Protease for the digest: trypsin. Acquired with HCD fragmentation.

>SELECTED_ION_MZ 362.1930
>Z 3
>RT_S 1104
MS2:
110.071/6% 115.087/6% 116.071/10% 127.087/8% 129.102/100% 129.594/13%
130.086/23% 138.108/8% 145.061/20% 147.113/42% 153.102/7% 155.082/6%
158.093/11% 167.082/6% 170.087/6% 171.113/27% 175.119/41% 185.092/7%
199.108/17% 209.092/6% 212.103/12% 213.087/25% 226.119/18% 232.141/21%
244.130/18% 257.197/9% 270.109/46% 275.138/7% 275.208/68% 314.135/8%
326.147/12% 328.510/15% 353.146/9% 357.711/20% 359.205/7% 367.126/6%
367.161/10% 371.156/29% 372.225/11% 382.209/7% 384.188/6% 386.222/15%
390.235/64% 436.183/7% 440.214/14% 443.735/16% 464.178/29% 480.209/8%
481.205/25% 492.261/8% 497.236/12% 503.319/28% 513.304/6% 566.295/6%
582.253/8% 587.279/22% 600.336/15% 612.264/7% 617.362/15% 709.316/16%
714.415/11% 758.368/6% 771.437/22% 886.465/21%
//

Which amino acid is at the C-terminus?
Lysine (K)

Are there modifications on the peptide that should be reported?
Yes. Modification list: deamidation on N3.

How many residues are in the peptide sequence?
The peptide has 10 residues.

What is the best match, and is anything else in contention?
TPN[+0.9840]GPNIDKK [99%]

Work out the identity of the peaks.
127.087 is internal-GP-CO, 129.102 is y(1)-H2O, 129.594 is y(2)-NH3++, 130.086 is y(1)-NH3, 138.108 is y(2)++, 147.113 is y(1), 155.082 is internal-GP, 171.113 is a(2), 185.092 is internal-PN[+0.9840]-CO, 199.108 is b(2), 212.103 is internal-PN, 213.087 is internal-PN[+0.9840], 244.130 is internal-DK, 257.197 is y(2)-H2O, 270.109 is internal-PN[+0.9840]G, 275.208 is y(2), 314.135 is b(3), 328.510 is y(9)+++, 353.146 is b(4)-H2O, 357.711 is y(6)++, 367.161 is internal-PN[+0.9840]GP, 371.156 is b(4), 372.225 is y(3)-H2O, 382.209 is internal-GPNI, 386.222 is y(7)++, 390.235 is y(3), 440.214 is internal-PNID, 443.735 is y(8)++, 481.205 is internal-PN[+0.9840]GPN, 492.261 is y(9)++, 503.319 is y(4), 582.253 is b(6), 600.336 is y(5)-NH3, 617.362 is y(5), 714.415 is y(6), 771.437 is y(7), 886.465 is y(8)